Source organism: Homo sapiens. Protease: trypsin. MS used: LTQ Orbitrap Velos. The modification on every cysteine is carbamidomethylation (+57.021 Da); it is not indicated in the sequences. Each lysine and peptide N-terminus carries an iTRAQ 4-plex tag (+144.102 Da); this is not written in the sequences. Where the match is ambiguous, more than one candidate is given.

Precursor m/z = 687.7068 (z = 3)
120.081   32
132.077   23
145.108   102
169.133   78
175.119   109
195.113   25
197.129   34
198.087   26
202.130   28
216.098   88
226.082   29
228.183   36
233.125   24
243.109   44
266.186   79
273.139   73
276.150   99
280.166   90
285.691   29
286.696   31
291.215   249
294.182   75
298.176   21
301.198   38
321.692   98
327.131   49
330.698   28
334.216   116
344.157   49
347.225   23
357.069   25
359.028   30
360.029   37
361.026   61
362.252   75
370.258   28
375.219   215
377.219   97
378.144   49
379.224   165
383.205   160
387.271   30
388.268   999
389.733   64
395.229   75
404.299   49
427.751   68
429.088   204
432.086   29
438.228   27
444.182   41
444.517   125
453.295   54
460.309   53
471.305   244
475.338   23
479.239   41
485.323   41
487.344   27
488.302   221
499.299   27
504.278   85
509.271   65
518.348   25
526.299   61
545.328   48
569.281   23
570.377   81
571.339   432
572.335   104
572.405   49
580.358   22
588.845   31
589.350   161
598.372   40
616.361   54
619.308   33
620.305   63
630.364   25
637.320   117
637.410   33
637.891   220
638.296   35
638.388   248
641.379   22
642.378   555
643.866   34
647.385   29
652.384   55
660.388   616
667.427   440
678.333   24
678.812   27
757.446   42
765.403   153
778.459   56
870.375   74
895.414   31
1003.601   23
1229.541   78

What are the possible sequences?
MVITAPPVTNQPVT(+79.97)PK - very high, 99%

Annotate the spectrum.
{"388.268": "y2", "660.388": "b5", "642.378": "b5-H2O", "667.427": "y5-H3PO4", "571.339": "b4-H2O", "291.215": "y1", "471.305": "y3-H3PO4", "488.302": "b3", "375.219": "b2", "589.350": "b4", "383.205": "y5++", "765.403": "y5", "334.216": "y5-H3PO4++", "145.108": "intact tag", "276.150": "b1", "280.166": "internal-PVT-H2O", "216.098": "internal-TN", "570.377": "y4-H3PO4", "169.133": "internal-PV-CO", "395.229": "internal-PPVT", "294.182": "internal-PPV", "509.271": "internal-PPVTN", "652.384": "y11-H3PO4++", "460.309": "a3", "378.144": "internal-PVT(+79.97)", "344.157": "internal-TNQ", "243.109": "internal-NQ", "757.446": "b6", "197.129": "internal-PV", "285.691": "y4-H3PO4++", "370.258": "y2-H2O", "438.228": "y6-H2O++", "198.087": "internal-TN-H2O", "195.113": "internal-PP", "347.225": "a2", "569.281": "y3", "298.176": "internal-PVT"}

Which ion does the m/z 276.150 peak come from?
What appears at m/z 276.150 is b1, namely the first residue (M), charge 1+.

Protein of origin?
Transcription initiation factor TFIID subunit 8 (TAF8, Q7Z7C8), residues 117 to 132.